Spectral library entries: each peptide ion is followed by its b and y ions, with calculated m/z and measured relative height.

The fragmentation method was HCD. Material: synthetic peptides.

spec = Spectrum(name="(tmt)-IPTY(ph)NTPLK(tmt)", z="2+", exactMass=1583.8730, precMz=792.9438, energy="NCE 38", mass=[343.254, 376.276, 440.307, 489.360, 541.355, 586.413, 621.820, 687.460, 801.503, 898.427, 999.475, 1044.533, 1209.612, 1242.633], height=[100.0, 33.0, 1.0, 3.0, 2.0, 69.0, 12.0, 12.0, 7.0, 3.0, 3.0, 4.0, 1.0, 35.0], ion=["b1", "y1", "b2", "y2", "b3", "y3", "y8^2+", "y4", "y5", "b5", "b6", "y6", "b8", "y8"])

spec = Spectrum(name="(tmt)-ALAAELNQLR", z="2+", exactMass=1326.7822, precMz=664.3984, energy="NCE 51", mass=[175.119, 288.203, 301.207, 414.291, 416.262, 485.328, 530.305, 556.366, 643.389, 685.408, 772.431, 798.492, 843.468, 912.535, 914.505], height=[65.0, 10.0, 98.0, 69.0, 5.0, 100.0, 4.0, 68.0, 7.0, 56.0, 1.0, 4.0, 1.0, 1.0, 2.0], ion=["y1", "y2", "b1", "b2", "y3", "b3", "y4", "b4", "y5", "b5", "y6", "b6", "y7", "b7", "y8"])

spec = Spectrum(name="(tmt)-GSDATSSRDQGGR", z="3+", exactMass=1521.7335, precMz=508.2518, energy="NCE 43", mass=[175.119, 232.140, 287.192, 289.162, 374.224, 388.194, 417.220, 482.234, 489.251, 496.254, 517.752, 532.247, 553.767, 560.288, 661.335, 748.367], height=[30.0, 3.0, 3.0, 13.0, 10.0, 3.0, 47.0, 3.0, 100.0, 4.0, 25.0, 18.0, 5.0, 35.0, 8.0, 3.0], ion=["y1", "y2", "b1", "y3", "b2", "y7^2+", "y4", "y9^2+", "b3", "b8^2+", "y10^2+", "y5", "b9^2+", "b4", "b5", "b6"])

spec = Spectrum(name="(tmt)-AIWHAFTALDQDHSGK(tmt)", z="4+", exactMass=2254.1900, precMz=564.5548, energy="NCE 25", mass=[329.198, 369.218, 404.737, 433.297, 450.740, 478.271, 508.254, 520.329, 528.795, 552.616, 564.314, 564.796, 579.297, 600.315, 608.307, 650.838, 678.369, 724.373, 759.891, 799.912], height=[2.0, 12.0, 11.0, 2.0, 2.0, 3.0, 1.0, 4.0, 1.0, 1.0, 15.0, 100.0, 2.0, 3.0, 1.0, 8.0, 2.0, 13.0, 9.0, 2.0], ion=["y4^2+", "b4^2+", "b5^2+", "y2", "y6^2+", "b6^2+", "y7^2+", "y3", "b7^2+", "y13^3+", "b8^2+", "y8^2+", "b13^3+", "y9^2+", "b14^3+", "y10^2+", "b10^2+", "y11^2+", "y12^2+", "b12^2+"])

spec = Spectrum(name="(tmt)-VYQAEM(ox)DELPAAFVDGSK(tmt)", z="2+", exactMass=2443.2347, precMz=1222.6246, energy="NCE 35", mass=[329.239, 376.276, 463.308, 492.302, 520.329, 620.361, 635.356, 691.398, 734.425, 820.440, 881.493, 952.530, 967.476, 1023.567, 1082.503, 1120.620, 1211.545, 1233.704, 1324.629, 1362.747, 1477.774, 1492.719, 1563.756, 1710.825, 1809.893, 1824.889, 1924.920], height=[36.5, 18.8, 8.2, 24.7, 100.0, 35.3, 25.9, 22.4, 17.7, 31.8, 21.2, 15.3, 2.4, 4.7, 10.6, 89.4, 17.7, 14.1, 18.8, 16.5, 7.1, 2.4, 2.4, 1.2, 1.2, 1.2, 3.5], ion=["b1", "y1", "y2", "b2", "y3", "b3", "y4", "b4", "y5", "b5", "y6", "y7", "b6", "y8", "b7", "y9", "b8", "y10", "b9", "y11", "y12", "b11", "b12", "b13", "b14", "y15", "b15"])

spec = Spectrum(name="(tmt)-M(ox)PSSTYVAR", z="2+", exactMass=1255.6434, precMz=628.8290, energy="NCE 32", mass=[175.119, 246.156, 345.224, 377.206, 440.730, 474.258, 508.288, 561.290, 609.336, 696.367, 749.370, 783.400, 880.452, 912.433, 1011.502, 1082.539], height=[30.0, 2.0, 2.0, 28.0, 2.0, 2.0, 3.0, 2.0, 4.0, 7.0, 7.0, 4.0, 100.0, 14.0, 6.0, 7.0], ion=["y1", "y2", "y3", "b1", "y8^2+", "b2", "y4", "b3", "y5", "y6", "b5", "y7", "y8", "b6", "b7", "b8"])

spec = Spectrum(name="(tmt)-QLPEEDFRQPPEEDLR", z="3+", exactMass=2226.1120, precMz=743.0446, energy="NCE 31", mass=[175.119, 288.203, 358.229, 428.214, 471.313, 532.273, 622.827, 643.828, 686.857, 697.408, 701.341, 765.863, 826.451, 848.431, 855.421, 878.910, 912.952, 935.453, 941.478, 970.465, 983.479, 1027.007], height=[8.0, 75.0, 8.0, 2.0, 14.0, 2.0, 7.0, 79.0, 4.0, 4.0, 4.0, 5.0, 3.0, 5.0, 9.0, 6.0, 2.0, 6.0, 37.0, 100.0, 1.0, 1.0], ion=["y1", "y2", "b1", "y7^2+", "b2", "y4", "b8^2+", "y10^2+", "b9^2+", "b4", "y11^2+", "y12^2+", "b5", "b12^2+", "y7", "y14^2+", "b13^2+", "y15^2+", "b6", "b14^2+", "y8", "b15^2+"])

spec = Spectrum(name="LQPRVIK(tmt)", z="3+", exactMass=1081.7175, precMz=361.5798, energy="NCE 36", mass=[242.150, 372.768, 376.276, 421.295, 485.324, 489.360, 588.428], height=[5.0, 5.0, 23.0, 100.0, 12.0, 13.0, 17.0], ion=["b2", "y4^2+", "y1", "y5^2+", "y6^2+", "y2", "y3"])

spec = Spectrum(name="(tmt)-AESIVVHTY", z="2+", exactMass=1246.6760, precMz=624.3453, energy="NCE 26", mass=[283.129, 301.207, 420.188, 430.250, 483.285, 519.256, 533.808, 618.325, 630.366, 729.434, 818.441, 828.503, 965.562], height=[7.0, 1.0, 22.0, 1.0, 65.0, 5.0, 65.0, 2.0, 12.0, 46.0, 2.0, 100.0, 7.0], ion=["y2", "b1", "y3", "b2", "b7^2+", "y4", "b8^2+", "y5", "b4", "b5", "y7", "b6", "b7"])

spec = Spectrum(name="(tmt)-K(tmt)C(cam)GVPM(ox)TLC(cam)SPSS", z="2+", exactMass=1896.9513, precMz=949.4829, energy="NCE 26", mass=[290.135, 377.167, 537.197, 574.322, 587.428, 624.846, 650.281, 681.388, 751.329, 761.403, 804.919, 896.962, 903.549, 995.417, 1147.637, 1361.769, 1521.799, 1608.831], height=[33.0, 13.0, 5.0, 3.0, 5.0, 8.0, 3.0, 31.0, 3.0, 51.0, 100.0, 24.0, 54.0, 30.0, 4.0, 7.0, 3.0, 5.0], ion=["y3", "y4", "y5", "b6^2+", "b1", "b7^2+", "y6", "b8^2+", "y7", "b9^2+", "b10^2+", "b12^2+", "b4", "y9", "b6", "b8", "b9", "b10"])

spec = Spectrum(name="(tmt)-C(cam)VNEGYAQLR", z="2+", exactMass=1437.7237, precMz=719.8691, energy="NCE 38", mass=[175.119, 288.203, 390.201, 416.262, 487.299, 489.269, 603.312, 650.362, 707.383, 732.355, 789.376, 836.426, 950.469, 952.440, 1023.477, 1049.537, 1151.535, 1264.619], height=[100.0, 17.0, 95.0, 5.0, 10.0, 36.0, 40.0, 7.0, 73.0, 37.0, 89.0, 12.0, 38.0, 51.0, 46.0, 35.0, 17.0, 10.0], ion=["y1", "y2", "b1", "y3", "y4", "b2", "b3", "y5", "y6", "b4", "b5", "y7", "y8", "b6", "b7", "y9", "b8", "b9"])